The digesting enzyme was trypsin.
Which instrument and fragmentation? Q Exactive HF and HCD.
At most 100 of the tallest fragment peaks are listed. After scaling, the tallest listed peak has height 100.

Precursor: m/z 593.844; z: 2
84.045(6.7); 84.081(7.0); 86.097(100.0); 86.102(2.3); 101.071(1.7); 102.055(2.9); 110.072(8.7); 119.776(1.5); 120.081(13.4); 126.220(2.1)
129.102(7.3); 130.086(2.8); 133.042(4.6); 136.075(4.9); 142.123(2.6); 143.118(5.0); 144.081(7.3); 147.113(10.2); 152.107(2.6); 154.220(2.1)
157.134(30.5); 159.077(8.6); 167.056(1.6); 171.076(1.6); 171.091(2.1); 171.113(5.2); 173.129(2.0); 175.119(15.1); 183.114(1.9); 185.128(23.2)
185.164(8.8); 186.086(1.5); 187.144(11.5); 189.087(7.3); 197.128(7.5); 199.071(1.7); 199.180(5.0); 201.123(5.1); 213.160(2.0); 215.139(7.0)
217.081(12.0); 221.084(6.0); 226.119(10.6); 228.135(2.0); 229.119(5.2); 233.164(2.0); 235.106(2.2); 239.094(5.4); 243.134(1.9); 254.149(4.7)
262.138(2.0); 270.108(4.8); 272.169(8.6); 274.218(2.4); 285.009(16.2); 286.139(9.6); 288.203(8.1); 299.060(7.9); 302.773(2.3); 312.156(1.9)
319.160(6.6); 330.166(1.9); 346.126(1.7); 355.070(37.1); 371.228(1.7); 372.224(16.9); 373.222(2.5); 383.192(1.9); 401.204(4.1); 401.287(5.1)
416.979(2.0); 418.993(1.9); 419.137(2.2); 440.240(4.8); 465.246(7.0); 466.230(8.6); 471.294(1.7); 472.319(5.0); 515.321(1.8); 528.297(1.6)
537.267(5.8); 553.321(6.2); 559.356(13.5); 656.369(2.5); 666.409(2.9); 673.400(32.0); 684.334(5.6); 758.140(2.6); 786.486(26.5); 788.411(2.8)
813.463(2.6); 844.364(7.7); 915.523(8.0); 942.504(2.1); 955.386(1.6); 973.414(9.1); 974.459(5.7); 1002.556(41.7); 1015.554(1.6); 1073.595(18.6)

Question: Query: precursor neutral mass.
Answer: The calculation (m/z − 1.00728) × 2 returns 1185.673 Da.

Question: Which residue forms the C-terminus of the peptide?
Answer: Arginine, written R.

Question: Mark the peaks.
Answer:
y1+: 175.119
y2+: 288.203
y3+: 401.287
y4+: 472.319
y5+: 559.356
y6+: 673.400
y7+: 786.486
y8+: 915.523
y9+: 1002.556
y10+: 1073.595
b2+: 185.128
b4+: 401.204
y6-NH3+: 656.369
y10-H2O++: 528.297
b3-H2O+: 254.149
b4-H2O+: 383.192
a2+: 157.134
AS internal: 159.077
SE-CO internal: 189.087
SE-H2O internal: 199.071
SE internal: 217.081
LN internal: 228.135
EL internal: 243.134
SEL-H2O internal: 312.156
SEL internal: 330.166
immonium E-H2O: 84.045
immonium L/I: 86.097
immonium E: 102.055

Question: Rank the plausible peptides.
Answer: IASELNSAILR (0.99)
Further peaks fit a co-eluting peptide: LTEC[Carbamidomethyl]FAFGDK, charge 2, m/z 594.27; its peaks: y1+ 147.113, b2+ 215.139, y2+ 262.138, y3+ 319.160, y4+ 466.230, y5+ 537.267, y6+ 684.334, y7+ 844.364, y8+ 973.414